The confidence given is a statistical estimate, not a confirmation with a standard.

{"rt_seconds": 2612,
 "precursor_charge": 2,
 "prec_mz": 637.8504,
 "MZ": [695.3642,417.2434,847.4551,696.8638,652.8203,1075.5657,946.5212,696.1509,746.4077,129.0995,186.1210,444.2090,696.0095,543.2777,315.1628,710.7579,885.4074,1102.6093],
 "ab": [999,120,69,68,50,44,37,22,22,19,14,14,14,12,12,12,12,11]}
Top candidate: TAGDATLEQIKK
Estimated confidence: 0.60
Measured neutral mass: 1273.686 Da
Peak labels:
y10	1102.61

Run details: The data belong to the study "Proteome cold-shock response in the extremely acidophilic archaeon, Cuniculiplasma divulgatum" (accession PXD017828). The specimen is from Cuniculiplasma divulgatum. Digestion: trypsin.